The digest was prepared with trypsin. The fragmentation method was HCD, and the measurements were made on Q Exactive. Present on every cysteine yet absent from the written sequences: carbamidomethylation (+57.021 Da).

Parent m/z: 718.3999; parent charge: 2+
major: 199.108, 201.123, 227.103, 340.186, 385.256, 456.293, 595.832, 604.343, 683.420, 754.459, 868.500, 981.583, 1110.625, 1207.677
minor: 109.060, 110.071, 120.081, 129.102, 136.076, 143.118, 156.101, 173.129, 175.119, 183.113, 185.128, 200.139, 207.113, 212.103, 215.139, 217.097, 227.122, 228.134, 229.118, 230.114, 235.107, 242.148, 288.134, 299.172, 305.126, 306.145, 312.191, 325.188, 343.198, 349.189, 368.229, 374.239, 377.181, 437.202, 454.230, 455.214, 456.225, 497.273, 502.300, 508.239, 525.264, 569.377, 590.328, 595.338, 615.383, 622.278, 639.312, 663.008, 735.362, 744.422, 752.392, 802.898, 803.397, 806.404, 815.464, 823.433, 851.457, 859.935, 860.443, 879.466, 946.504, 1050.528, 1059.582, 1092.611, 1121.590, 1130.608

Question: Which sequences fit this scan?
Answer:
#1 DIPEINANLAPIR 99%

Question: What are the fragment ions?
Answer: y1+ 175.119, internal LA 185.128, internal PE-CO 199.108, internal IN-CO 200.139, a2+ 201.123, internal PE 227.103, internal IN 228.134, b2+ 229.118, internal INA 299.172, internal IPE 340.186, y3-NH3+ 368.229, y3+ 385.256, b4-H2O+ 437.202, internal PEIN 454.230, b4+ 455.214, y4+ 456.293, internal PEINA 525.264, y5+ 569.377, y11-H2O++ 595.338, y11-NH3++ 595.832, y11++ 604.343, internal PEINAN 639.312, y6+ 683.420, b7-H2O+ 735.362, y7+ 754.459, y8+ 868.500, y9+ 981.583, y10-H2O+ 1092.611, y10+ 1110.625, y11+ 1207.677

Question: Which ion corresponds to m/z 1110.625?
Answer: The identity of the m/z 1110.625 peak is y10+: the last 10 residues (EINANLAPIR), charge 1+.

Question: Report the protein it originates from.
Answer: Uncharacterized protein (PSYICH_LOCUS3231, A0A9P0CLP0), residues 192 to 204.

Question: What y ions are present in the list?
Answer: y1, y3, y4, y5, y6, y7, y8, y9, y10 and y11.